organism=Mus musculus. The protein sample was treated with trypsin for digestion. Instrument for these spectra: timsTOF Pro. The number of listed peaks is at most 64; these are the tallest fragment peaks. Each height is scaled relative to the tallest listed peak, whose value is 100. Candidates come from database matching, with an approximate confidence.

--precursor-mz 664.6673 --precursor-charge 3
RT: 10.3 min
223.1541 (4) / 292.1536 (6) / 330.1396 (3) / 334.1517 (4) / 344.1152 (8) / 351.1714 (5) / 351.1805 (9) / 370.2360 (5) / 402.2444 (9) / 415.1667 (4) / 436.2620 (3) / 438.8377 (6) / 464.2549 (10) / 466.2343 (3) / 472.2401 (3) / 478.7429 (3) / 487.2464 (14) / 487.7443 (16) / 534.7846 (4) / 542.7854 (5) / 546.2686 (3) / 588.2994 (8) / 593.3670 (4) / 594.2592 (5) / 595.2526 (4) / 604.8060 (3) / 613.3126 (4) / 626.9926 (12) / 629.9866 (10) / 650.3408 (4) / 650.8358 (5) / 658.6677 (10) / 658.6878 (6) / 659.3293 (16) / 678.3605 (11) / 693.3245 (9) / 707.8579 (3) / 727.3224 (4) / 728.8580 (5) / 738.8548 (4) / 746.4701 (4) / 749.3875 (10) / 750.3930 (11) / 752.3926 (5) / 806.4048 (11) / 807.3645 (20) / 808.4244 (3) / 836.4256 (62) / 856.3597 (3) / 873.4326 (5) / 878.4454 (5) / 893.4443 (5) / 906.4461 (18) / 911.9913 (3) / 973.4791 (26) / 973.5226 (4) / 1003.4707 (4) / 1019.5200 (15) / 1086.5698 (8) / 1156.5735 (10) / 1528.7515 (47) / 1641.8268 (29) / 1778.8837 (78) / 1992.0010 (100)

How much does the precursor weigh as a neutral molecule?
Computed: 1990.980 Da. Method: (m/z − 1.00728) × 3.

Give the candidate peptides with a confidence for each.
NVHINDNVLHSAFEVGAR, 99%

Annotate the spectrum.
y4 = 402.2444 | y6 = 678.3605 | y7 = 749.3875 | y8 = 836.4256 | y9 = 973.4791 | y9^2 = 487.2464 | y10 = 1086.5698 | y12^2 = 650.3408 | y13^2 = 707.8579 | y14 = 1528.7515 | y15 = 1641.8268 | y16 = 1778.8837 | b3 = 351.1805 | b4 = 464.2549 | b6 = 693.3245 | b7 = 807.3645 | b8 = 906.4461 | b9 = 1019.5200 | b10 = 1156.5735 | y10-H2O^2 = 534.7846 | b3-NH3 = 334.1517 | b11-H2O^2 = 613.3126 | a4 = 436.2620 | a8 = 878.4454 | p-H2O^3 = 658.6677 | p = 1992.0010 | y9^2 isotope = 487.7443

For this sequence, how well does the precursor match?
m/z (calc) = 664.6731; error = -8.7 ppm.

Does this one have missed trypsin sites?
No missed cleavages.

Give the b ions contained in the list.
b3, b4, b6, b7, b8, b9 and b10.

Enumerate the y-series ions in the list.
y4, y6, y7, y8, y9, y10, y12, y13, y14, y15 and y16.